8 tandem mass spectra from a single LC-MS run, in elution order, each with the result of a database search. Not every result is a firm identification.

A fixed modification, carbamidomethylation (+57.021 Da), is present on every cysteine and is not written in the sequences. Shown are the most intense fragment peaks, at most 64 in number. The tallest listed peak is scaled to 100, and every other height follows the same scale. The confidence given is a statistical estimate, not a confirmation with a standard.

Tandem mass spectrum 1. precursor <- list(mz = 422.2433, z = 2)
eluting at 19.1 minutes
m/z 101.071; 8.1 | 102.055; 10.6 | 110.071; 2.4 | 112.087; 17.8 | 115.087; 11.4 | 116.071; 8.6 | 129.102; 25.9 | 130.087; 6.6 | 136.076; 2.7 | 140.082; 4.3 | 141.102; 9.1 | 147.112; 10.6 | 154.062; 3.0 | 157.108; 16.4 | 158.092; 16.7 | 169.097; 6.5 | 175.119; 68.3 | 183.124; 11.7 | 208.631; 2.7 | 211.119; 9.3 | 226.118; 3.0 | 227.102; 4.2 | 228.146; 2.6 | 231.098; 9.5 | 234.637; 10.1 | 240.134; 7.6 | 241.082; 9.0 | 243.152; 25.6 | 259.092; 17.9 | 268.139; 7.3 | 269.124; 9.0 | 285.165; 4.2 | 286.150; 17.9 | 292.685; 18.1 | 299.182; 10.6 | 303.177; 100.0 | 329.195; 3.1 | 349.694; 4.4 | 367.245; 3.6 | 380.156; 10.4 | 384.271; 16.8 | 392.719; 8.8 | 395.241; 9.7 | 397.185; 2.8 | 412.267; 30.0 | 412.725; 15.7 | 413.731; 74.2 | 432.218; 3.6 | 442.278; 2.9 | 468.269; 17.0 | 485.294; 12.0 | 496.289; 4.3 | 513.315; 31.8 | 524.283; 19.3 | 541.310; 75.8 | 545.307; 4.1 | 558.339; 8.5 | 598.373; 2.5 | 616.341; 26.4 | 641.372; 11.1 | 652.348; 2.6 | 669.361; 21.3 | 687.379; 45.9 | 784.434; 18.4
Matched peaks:
- y1+ +R, 175.12
- y2+ +Q, 303.18
- y3+ +E, 432.22
- y4+ +L, 545.31
- y5+ +A, 616.34
- y6+ +A, 687.38
- b2+ +RA, 228.15
- b3+ +A, 299.18
- b4+ +L, 412.27
- b5+ +E, 541.31
- y1-H2O+, 157.11
- y1-NH3+, 158.09
- y2-H2O+, 285.17
- y2-NH3+, 286.15
- b2-NH3+, 211.12
- b4-NH3+, 395.24
- b5-NH3+, 524.28
- b6-NH3+, 652.35
- a4+, 384.27
- a5+, 513.32
- parent-NH3++, 413.73
- Imm-Q, 101.07
- Imm-E, 102.06
- Imm-R-NH3, 112.09
Shortlist:
1. RAALEQR (almost certain)
Intensity explained: 63% | Bonds covered: 6 of 6 | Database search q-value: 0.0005

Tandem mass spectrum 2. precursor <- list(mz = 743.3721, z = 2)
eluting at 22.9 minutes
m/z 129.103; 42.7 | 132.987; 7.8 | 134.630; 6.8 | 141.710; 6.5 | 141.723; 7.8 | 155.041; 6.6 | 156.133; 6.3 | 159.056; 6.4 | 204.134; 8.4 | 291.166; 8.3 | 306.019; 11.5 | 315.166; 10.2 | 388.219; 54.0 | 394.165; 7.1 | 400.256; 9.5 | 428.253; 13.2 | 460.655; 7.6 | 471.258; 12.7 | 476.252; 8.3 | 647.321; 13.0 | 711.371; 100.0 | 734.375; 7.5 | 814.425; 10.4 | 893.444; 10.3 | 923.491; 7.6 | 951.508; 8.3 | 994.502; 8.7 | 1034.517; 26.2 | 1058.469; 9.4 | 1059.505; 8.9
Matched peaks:
- y2+ +GK, 204.13
- y3+ +S, 291.17
- y4+ +P, 388.22
- b3+ +KGE, 315.17
- b4+ +I, 428.25
- b8+, 814.43
- b9+ +H, 951.51
- b9++, 476.25
- y1-H2O+, 129.10
- y5-CH4SO+, 471.26
- y9-CH4SO+, 893.44
- y10-CH4SO+, 994.50
- a4+, 400.26
- a9+, 923.49
- parent-CH4SO++, 711.37
- parent-H2O++, 734.38
Shortlist:
1. KGEITGEVHM(ox)PSGK (almost certain)
Intensity explained: 71% | Bonds covered: 7 of 13 | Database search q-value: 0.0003

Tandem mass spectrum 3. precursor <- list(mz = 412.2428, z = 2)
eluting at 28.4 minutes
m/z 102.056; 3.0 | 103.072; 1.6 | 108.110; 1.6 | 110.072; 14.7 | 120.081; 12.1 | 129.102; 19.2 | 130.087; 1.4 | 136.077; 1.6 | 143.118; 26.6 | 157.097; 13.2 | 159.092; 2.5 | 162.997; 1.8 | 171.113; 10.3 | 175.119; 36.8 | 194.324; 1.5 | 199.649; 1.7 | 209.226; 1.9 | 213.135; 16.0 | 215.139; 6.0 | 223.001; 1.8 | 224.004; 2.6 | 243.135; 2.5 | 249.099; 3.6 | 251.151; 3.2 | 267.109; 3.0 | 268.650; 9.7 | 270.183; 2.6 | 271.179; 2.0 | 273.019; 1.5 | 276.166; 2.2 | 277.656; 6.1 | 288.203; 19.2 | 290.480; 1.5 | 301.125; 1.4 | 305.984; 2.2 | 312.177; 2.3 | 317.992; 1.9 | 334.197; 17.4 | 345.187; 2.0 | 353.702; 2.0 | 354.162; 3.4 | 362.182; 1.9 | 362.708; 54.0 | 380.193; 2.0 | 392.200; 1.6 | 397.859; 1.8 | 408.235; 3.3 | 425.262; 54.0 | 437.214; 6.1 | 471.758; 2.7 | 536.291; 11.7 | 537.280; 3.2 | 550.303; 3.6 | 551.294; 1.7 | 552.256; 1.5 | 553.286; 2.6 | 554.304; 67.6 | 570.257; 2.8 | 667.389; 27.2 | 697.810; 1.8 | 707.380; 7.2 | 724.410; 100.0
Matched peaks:
- y1+ +R, 175.12
- y2+ +L, 288.20
- y3+ +H, 425.26
- y4+ +E, 554.30
- y4++, 277.66
- y5+ +L, 667.39
- y5++, 334.20
- y6+ +G, 724.41
- y6++, 362.71
- b2+ +VG, 157.10
- b3+ +L, 270.18
- y2-NH3+, 271.18
- y3-NH3+, 408.24
- y4-H2O+, 536.29
- y4-NH3+, 537.28
- y4-H2O++, 268.65
- y6-NH3+, 707.38
- y6-H2O++, 353.70
- a2+, 129.10
- internal GL-CO, 143.12
- internal GL, 171.11
- internal LE-CO, 215.14
- internal LE, 243.14
- internal EH-H2O, 249.10
- internal HL, 251.15
- internal EH, 267.11
- internal LEH-H2O, 362.18
- internal LEH, 380.19
- internal GLEH, 437.21
- Imm-E, 102.06
- Imm-H, 110.07
Shortlist:
1. VGLEHLR (almost certain)
Intensity explained: 86% | Bonds covered: 6 of 6 | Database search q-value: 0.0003

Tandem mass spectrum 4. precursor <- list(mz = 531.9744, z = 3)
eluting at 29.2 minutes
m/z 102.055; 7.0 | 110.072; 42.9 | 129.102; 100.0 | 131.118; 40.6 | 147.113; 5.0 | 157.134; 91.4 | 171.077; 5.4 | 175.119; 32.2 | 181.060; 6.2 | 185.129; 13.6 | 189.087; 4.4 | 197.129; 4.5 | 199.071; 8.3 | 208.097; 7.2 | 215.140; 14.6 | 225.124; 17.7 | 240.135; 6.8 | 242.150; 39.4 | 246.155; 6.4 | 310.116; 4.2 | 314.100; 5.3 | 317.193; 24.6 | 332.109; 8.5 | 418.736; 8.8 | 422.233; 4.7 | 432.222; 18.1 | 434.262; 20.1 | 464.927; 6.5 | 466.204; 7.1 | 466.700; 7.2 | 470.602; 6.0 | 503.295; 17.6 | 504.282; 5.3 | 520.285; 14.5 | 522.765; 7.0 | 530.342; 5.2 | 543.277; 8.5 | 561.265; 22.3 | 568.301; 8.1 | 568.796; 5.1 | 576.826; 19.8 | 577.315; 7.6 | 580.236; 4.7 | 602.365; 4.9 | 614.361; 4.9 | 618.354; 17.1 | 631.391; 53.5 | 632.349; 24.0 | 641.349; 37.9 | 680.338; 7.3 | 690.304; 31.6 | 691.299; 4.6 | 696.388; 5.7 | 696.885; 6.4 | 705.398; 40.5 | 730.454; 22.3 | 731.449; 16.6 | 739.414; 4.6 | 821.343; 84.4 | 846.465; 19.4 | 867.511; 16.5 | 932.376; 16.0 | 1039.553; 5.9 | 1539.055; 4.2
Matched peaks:
- y1+ +K, 147.11
- y4+ +NLR, 530.34
- y5+ +T, 631.39
- y6+ +V, 730.45
- y7+ +H, 867.51
- y7++, 434.26
- y9+ +GD, 1039.55
- y9++, 520.29
- y10++ +L, 576.83
- y11++ +E, 641.35
- y12++ +K, 705.40
- y12+++, 470.60
- b2+ +AI, 185.13
- y1-H2O+, 129.10
- y5-NH3+, 614.36
- y11-H2O++, 632.35
- y12-H2O++, 696.39
- y12-NH3++, 696.89
- a2+, 157.13
- internal GDH, 310.12
- Imm-E, 102.06
- Imm-H, 110.07
Shortlist:
1. AIKELGDHVTNLRK (almost certain)
Intensity explained: 48% | Bonds covered: 9 of 13 | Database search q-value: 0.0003

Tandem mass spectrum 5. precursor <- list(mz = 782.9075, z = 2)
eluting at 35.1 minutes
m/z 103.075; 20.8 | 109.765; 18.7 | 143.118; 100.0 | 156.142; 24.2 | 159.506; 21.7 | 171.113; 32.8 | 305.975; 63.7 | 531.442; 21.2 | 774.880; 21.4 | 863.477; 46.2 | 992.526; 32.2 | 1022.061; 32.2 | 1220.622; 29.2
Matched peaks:
- y8+, 863.48
- y9+ +E, 992.53
- y11+ +DL, 1220.62
- b2+ +GL, 171.11
- a2+, 143.12
Shortlist:
1. GLSSDLEGEKTTSLK (highly likely)
Intensity explained: 52% | Bonds covered: 4 of 14 | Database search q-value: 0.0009

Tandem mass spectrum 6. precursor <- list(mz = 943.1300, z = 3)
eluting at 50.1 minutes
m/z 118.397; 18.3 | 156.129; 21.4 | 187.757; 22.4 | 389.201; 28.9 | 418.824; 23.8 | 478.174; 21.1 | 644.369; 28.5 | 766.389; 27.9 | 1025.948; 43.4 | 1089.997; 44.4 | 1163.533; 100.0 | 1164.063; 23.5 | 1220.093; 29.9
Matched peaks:
- y11++, 644.37
- y13++ +ED, 766.39
- y17++, 1025.95
- y18++ +K, 1090.00
- y19++ +F, 1163.53
- y20++ +I, 1220.09
- b4+, 389.20
Shortlist:
1. TSSIIFKCDEDEDIGRPQVFSEVR (highly likely)
Intensity explained: 70% | Bonds covered: 6 of 23 | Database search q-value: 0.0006

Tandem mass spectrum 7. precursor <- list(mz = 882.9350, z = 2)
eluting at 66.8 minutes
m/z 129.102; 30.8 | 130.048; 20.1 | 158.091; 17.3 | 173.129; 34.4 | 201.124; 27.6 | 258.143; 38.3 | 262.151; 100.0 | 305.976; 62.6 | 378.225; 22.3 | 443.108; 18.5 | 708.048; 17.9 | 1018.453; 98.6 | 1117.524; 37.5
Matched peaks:
- y2+ +SR, 262.15
- y8+, 1018.45
- y9+ +V, 1117.52
- b2+ +SL, 201.12
- b3+ +G, 258.14
- y1-NH3+, 158.09
- a2+, 173.13
Shortlist:
1. SLGFDKVFMYLSDSR (highly likely)
Intensity explained: 67% | Bonds covered: 5 of 14 | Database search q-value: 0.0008

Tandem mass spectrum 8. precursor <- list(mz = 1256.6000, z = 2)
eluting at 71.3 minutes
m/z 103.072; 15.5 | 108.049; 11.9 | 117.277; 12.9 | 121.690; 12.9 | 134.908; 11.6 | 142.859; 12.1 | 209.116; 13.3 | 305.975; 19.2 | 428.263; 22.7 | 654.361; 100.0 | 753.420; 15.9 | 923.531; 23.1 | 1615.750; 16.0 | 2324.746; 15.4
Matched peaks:
- y4+, 428.26
- y6+ +PE, 654.36
- y7+ +V, 753.42
- y9+ +GL, 923.53
Shortlist:
1. IGDTAFYEDATEFEGLVPEPGVR (about even)

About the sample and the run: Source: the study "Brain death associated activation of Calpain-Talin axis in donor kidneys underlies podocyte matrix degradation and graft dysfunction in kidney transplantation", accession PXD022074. Organism(s): Homo sapiens. The peptides result from digestion with trypsin. Analysis was carried out on Q Exactive HF.